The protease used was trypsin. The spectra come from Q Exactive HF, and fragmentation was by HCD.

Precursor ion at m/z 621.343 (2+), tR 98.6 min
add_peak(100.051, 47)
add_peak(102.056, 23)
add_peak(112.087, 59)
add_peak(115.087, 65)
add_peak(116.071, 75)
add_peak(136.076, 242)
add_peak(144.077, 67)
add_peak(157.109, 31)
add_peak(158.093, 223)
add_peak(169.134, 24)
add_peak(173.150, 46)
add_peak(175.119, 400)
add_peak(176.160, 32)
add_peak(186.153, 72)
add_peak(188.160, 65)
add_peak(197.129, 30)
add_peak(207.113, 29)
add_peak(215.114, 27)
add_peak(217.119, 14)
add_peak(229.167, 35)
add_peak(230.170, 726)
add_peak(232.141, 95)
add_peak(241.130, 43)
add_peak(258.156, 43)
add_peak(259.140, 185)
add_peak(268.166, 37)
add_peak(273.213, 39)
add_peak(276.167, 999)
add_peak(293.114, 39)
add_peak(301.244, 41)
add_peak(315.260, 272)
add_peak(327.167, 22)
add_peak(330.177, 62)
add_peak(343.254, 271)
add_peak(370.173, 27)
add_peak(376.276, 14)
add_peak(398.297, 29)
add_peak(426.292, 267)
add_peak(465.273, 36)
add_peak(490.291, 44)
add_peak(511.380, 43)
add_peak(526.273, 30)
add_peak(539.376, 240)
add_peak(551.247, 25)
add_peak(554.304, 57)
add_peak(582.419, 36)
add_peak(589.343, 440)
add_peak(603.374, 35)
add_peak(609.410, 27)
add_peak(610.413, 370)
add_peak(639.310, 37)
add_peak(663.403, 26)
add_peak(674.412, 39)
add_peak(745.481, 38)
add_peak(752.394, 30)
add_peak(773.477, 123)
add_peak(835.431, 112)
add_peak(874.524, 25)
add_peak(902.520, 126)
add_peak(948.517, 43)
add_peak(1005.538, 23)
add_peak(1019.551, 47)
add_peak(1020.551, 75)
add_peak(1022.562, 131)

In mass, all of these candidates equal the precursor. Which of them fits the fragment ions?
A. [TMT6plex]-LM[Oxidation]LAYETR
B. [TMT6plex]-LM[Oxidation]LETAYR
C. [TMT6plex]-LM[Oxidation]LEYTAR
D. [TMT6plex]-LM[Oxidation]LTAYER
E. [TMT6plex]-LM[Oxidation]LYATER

Option A, [TMT6plex]-LM[Oxidation]LAYETR.

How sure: 99%
What each peak is: 175.119 y1, 276.167 y2, 639.310 y5, 752.394 y6, 343.254 b1, 490.291 b2, 603.374 b3, 674.412 b4, 157.109 y1-H2O, 158.093 y1-NH3, 258.156 y2-H2O, 259.140 y2-NH3, 551.247 y4-NH3, 835.431 y7-CH4SO, 426.292 b2-CH4SO, 539.376 b3-CH4SO, 610.413 b4-CH4SO, 773.477 b5-CH4SO, 902.520 b6-CH4SO, 315.260 a1, 589.343 parent-CH4SO^2, 293.114 internal YE, 102.056 immonium E, 112.087 immonium R-NH3, 136.076 immonium Y, 230.170 whole tag